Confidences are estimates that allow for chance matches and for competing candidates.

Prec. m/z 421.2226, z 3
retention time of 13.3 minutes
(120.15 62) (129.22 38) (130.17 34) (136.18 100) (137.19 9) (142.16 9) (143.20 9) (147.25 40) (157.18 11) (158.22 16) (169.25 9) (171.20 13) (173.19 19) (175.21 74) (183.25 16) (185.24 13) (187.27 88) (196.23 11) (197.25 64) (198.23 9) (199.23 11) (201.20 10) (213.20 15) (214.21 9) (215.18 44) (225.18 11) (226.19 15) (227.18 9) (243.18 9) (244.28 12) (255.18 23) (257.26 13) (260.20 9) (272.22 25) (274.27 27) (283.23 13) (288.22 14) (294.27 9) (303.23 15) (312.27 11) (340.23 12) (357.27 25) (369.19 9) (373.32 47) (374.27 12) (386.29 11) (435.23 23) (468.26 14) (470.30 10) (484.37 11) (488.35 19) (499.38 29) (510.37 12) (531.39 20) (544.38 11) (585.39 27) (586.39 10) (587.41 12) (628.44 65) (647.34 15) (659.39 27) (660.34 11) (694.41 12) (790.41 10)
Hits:
- EIYRDPDVVR: 0.99
Calculated monoisotopic mass: 1260.6463 Da
Explained intensity: 40%
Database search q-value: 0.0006
Species: Apis mellifera
Neutral mass: 1260.646 Da
Residues the ladder does not order: E1-I2, Y3-D5
What each peak is: 136.18 [Y immonium], 157.18 [y1-H2O+], 175.21 [y1+], 187.27 [y3++], 215.18 [a2+], 225.18 [b2-H2O+], 243.18 [b2+], 257.26 [y2-NH3+], 274.27 [y2+], 373.32 [y3+], 374.27 [y3+ isotope], 470.30 [y4-H2O+], 488.35 [y4+], 510.37 [y8++], 544.38 [b4-H2O+ or b9++], 585.39 [y5+], 586.39 [y5+ isotope], 659.39 [b5-H2O+], 660.34 [b5-H2O+ isotope]

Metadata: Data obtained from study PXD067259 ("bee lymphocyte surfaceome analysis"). Organism: Apis mellifera. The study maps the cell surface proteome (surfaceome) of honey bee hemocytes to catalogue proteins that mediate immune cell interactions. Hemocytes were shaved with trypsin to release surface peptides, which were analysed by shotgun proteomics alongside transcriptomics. Recorded for this sample: material: hemocytes; extract: cell-surface tryptic shaving peptides. Proteolysis: trypsin. Instrument used: Orbitrap Exploris 240. Fragmentation used: HCD. Fragments were measured at unit resolution, so match them within 0.5 m/z.